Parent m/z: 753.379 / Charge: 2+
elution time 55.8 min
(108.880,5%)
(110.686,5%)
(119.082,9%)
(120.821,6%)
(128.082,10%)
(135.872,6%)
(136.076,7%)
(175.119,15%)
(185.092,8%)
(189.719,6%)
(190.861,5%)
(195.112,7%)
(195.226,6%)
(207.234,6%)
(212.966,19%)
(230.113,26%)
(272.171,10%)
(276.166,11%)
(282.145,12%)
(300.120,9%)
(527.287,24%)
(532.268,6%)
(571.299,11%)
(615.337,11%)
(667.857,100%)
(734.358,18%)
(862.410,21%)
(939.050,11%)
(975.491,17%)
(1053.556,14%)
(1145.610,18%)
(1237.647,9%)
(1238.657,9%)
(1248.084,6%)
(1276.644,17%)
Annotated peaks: y1 (175.119) | y2 (272.171) | y5 (571.299) | y6 (734.358) | y7 (862.410) | y8 (975.491) | y10 (1145.610) | y11 (1276.644) | b2 (230.113) | imm(Y) (136.076)
Suggested sequence: TQMGLIQYANNPR (99%)
Modified residues: none | Matched intensity: 33% | Bond coverage: 8 of 12 | Measured neutral mass: 1504.743 Da

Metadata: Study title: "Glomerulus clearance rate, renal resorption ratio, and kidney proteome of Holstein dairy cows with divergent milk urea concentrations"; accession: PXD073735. The sample originates from Bos taurus. Conditions of this sample: strain: German Holstein; material: kidney cortex and medulla; medium: total mixed ration, 15% crude protein. The protease used was trypsin. Measurements were performed with Q Exactive HF as the instrument.